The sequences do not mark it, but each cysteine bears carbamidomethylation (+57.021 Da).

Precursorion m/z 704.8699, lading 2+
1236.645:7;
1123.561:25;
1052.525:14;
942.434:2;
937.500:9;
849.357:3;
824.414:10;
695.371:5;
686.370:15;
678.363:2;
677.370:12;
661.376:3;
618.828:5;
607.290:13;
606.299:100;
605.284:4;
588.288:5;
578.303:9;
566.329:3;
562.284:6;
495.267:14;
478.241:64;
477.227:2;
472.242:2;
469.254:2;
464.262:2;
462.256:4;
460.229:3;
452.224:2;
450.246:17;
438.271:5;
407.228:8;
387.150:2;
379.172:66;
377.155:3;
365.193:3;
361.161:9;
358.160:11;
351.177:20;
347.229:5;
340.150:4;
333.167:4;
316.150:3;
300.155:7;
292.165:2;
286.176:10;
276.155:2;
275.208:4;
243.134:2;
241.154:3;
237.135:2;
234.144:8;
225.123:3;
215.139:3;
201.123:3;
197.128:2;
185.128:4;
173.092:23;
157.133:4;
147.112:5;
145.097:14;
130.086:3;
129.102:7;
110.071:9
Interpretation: TAIADIEEQYKK - 99%
Modified residues: none
Mass error: +0.5 ppm
Intensity explained: 29%
Bond coverage: 10 of 11
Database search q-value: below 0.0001
Fragment matches: {"y1": 147.112, "y2": 275.208, "y3": 438.271, "y4": 566.329, "y5": 695.371, "y6": 824.414, "y7": 937.500, "y7^2": 469.254, "y8": 1052.525, "y9": 1123.561, "y9^2": 562.284, "y10": 1236.645, "y10^2": 618.828, "b2": 173.092, "b3": 286.176, "b5": 472.242, "y1-H2O": 129.102, "y1-NH3": 130.086, "a2": 145.097, "IAD internal": 300.155, "DIE-H2O internal": 340.150, "DIE internal": 358.160, "EEQ internal": 387.150}

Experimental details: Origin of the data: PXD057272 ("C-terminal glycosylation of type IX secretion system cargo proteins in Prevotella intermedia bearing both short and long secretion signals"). Organism: Prevotella intermedia ATCC 25611 = DSM 20706. Conditions of this sample: strain: ATCC 25611; medium: brain-heart infusion and tryptic soy broth with hemin, vitamin K and cysteine; time: 24 h growth. Enzyme: trypsin. What were the spectra measured on? Orbitrap Fusion Lumos.